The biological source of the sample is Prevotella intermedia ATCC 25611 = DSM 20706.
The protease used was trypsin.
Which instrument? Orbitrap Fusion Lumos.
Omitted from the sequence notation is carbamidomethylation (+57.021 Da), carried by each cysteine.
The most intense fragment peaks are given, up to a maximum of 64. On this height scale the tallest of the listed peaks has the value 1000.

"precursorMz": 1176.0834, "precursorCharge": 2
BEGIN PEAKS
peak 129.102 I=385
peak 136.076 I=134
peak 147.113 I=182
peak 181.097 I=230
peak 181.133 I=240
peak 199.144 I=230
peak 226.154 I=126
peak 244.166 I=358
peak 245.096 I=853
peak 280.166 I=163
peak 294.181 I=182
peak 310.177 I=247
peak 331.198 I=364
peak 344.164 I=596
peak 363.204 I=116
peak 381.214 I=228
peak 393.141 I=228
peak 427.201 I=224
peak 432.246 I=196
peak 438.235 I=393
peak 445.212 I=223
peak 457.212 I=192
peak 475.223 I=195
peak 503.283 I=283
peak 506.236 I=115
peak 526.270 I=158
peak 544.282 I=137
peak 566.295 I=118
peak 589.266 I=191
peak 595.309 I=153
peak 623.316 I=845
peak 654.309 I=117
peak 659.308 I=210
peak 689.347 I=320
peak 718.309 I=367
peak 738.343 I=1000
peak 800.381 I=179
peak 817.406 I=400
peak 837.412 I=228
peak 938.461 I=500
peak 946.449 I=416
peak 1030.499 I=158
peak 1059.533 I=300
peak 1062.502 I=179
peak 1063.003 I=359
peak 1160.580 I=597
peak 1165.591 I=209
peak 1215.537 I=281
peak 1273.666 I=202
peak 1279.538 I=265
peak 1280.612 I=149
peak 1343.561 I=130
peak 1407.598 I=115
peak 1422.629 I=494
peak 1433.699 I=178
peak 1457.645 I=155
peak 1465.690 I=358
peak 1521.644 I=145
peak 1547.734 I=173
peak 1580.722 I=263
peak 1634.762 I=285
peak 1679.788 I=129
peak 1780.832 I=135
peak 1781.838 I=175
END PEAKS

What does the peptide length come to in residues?
Residues: 22.

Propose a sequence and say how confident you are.
KVPM(ox)VTVDGQDNITVN(deam)GQGSFK
P(correct): 95%

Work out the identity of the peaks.
ion	m/z
y1	147.113
y2	294.181
y3	381.214
y4	438.235
y5	566.295
y6	623.316
y7	738.343
y8	837.412
y9	938.461
y11	1165.591
y12	1280.612
y14	1465.690
y15	1580.722
y16	1679.788
y17	1780.832
y20²⁺	1062.502
y1-H2O	129.102
y3-H2O	363.204
y20-CH4SO²⁺	1030.499
VPM(ox) internal	344.164
PM(ox)VT internal	445.212
PM(ox)VTV internal	544.282
PM(ox)VTVD internal	659.308
y20²⁺+i	1063.003
y17+i	1781.838

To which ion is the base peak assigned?
At m/z 738.343: y7, corresponding to the last 7 residues (NGQGSFK), charge 1+.